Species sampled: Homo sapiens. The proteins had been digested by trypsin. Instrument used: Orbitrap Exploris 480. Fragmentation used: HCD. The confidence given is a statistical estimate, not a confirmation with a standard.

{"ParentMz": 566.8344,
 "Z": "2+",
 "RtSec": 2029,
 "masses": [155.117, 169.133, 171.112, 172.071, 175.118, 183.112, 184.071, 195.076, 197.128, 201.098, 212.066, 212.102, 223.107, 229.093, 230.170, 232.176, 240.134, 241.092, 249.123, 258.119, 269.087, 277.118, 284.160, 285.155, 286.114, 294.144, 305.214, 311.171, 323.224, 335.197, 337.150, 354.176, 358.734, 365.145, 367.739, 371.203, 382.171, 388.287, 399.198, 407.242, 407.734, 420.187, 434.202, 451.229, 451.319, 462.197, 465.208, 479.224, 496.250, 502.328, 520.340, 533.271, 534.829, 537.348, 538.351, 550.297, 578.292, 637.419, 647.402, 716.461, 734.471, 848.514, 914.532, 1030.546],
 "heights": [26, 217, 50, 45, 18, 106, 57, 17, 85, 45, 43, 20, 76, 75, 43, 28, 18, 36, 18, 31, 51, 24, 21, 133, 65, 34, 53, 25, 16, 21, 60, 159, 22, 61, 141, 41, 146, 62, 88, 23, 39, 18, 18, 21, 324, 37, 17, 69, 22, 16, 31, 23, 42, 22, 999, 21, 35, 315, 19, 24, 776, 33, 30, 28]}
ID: LGNNPVSK(+304.21)
Certainty: 0.99
Molecular formula: C43[13C]7H86N12[15N]2O15
Calculated mass: 1131.6573 Da
Explained intensity: 74%
Cleavages seen: 6 of 7
Protein match: Apolipoprotein B-100 (APOB, P04114)
Residues: 1443-1450
Protein's organism: Homo sapiens
Observed mass: 1131.654 Da
Marked peaks: internal PV-CO at 169.13; b2 at 171.11; internal GN at 172.07; internal PV at 197.13; internal NN-CO at 201.10; internal NP at 212.10; internal NN at 229.09; internal PVS at 284.16; b3 at 285.16; internal GNN at 286.11; intact tag at 305.21; internal NPV at 311.17; y4-H2O^2 at 358.73; y4^2 at 367.74; a4 at 371.20; b4-NH3 at 382.17; b4 at 399.20; y1 at 451.32; b5-NH3 at 479.22; b5 at 496.25; y2-H2O at 520.34; y2 at 538.35; b6-NH3 at 578.29; y3 at 637.42; y4-H2O at 716.46; y4 at 734.47; y5 at 848.51